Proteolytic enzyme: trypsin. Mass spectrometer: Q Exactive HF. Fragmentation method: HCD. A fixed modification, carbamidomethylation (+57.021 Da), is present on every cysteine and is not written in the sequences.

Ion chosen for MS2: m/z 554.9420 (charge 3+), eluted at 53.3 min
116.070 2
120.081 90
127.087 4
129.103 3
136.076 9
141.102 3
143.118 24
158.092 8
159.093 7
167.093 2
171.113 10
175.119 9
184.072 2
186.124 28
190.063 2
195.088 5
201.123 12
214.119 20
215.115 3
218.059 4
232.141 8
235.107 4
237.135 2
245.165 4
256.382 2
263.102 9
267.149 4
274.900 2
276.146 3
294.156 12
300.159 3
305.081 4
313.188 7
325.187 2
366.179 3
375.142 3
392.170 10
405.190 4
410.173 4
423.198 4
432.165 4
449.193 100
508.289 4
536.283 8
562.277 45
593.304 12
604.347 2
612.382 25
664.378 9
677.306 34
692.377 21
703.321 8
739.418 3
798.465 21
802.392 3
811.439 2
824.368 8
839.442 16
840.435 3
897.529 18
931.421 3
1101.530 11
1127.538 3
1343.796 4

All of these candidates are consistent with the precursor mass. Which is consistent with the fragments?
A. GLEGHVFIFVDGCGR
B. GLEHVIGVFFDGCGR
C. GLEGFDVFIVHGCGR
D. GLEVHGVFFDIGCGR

Answer: D
Matching the b and y ions to the spectrum gives 7 for A, 9 for B, 6 for C and 15 for D.

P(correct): 99%
Peaks accounted for: 175.119 (y(1)) | 232.141 (y(2)) | 392.170 (y(3)) | 449.193 (y(4)) | 562.277 (y(5)) | 677.306 (y(6)) | 824.368 (y(7)) | 1127.538 (y(10)) | 171.113 (b(2)) | 300.159 (b(3)) | 536.283 (b(5)) | 593.304 (b(6)) | 692.377 (b(7)) | 839.442 (b(8)) | 1101.530 (b(10)) | 158.092 (y(1)-NH3) | 215.115 (y(2)-NH3) | 375.142 (y(3)-NH3) | 432.165 (y(4)-NH3) | 143.118 (a(2)) | 508.289 (a(5)) | 664.378 (a(7)) | 167.093 (int(HG-CO)) | 190.063 (int(GC-CO)) | 195.088 (int(HG)) | 218.059 (int(GC)) | 235.107 (int(FD-CO)) | 237.135 (int(VH)) | 263.102 (int(FD)) | 294.156 (int(VHG)) | 366.179 (int(EVH)) | 410.173 (int(FFD)) | 423.198 (int(EVHG)) | 120.081 (Imm-F)
Apparently also in the isolation window: NVVWPINLR/2 at m/z 555.83, with 214.119 (b(2)) | 313.188 (b(3)) | 612.382 (y(5)) | 798.465 (y(6)) | 897.529 (y(7))